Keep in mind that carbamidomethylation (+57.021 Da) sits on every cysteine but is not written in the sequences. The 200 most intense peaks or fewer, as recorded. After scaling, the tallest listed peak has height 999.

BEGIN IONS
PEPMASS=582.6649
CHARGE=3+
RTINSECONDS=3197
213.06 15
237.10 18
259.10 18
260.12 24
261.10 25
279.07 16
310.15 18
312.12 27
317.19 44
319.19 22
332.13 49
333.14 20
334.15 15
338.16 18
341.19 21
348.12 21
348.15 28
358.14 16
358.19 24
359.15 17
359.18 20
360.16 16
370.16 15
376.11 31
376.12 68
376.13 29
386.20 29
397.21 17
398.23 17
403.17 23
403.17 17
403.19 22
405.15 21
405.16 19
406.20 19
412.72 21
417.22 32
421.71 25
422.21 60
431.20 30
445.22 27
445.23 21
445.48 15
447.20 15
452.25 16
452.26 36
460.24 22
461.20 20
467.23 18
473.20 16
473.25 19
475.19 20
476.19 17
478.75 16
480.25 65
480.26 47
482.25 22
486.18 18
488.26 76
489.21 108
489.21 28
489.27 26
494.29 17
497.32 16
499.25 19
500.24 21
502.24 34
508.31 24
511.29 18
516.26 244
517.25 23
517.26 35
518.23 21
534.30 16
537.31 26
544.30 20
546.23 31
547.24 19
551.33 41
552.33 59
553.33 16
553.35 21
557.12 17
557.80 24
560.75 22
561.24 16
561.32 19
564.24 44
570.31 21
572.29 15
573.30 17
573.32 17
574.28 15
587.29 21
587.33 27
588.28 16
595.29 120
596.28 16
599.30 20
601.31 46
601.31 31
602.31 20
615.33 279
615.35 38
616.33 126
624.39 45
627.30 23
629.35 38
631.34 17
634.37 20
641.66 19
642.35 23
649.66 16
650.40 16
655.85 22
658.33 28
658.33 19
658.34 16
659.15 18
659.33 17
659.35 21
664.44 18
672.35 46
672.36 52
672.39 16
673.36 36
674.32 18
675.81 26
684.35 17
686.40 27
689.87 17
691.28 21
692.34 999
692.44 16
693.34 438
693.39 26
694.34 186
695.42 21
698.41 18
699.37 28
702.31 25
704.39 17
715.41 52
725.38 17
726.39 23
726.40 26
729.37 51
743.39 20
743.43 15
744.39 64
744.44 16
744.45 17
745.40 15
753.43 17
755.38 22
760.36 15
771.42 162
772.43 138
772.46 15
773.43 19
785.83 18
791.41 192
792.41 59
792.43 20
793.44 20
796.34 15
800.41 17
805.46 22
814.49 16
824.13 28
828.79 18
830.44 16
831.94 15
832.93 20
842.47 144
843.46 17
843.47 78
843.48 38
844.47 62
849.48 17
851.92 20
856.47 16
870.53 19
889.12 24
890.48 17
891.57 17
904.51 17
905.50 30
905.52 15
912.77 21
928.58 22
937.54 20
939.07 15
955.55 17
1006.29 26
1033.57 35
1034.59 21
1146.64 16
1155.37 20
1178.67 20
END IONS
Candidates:
* LAM[Oxidation]LAVVGALVPDYLGK (confidence 0.95)
Mods: oxidation on M3
Precursor mass error: -3.9 ppm
Bond coverage: 11 of 16
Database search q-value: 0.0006
Observed mass: 1744.973 Da
Identified fragments: 317.19 [y3], 332.13 [b3], 445.22 [b4], 480.25 [y4], 516.26 [b5], 517.25 [b5 iso1], 595.29 [y5], 596.28 [y5 iso1], 615.33 [b6], 692.34 [y6], 771.42 [b8], 791.41 [y7], 792.41 [y7 iso1], 842.47 [b9], 843.46 [b9 iso1]

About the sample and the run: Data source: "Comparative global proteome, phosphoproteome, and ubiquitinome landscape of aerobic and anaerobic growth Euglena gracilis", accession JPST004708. The specimen is from Euglena gracilis. The sample: strain: NIES-48; material: cells; treatment: anaerobic (sealed, dark, no shaking, 2 days); medium: nitrogen-free modified Cramer-Myers medium pH 3.5; extract: K-epsilon-GG ubiquitin remnant peptide enrichment; method: timsTOF HT, 60 min gradient, DDA. The protease used was trypsin. Fragment masses are of low resolution, good to about 0.5 m/z.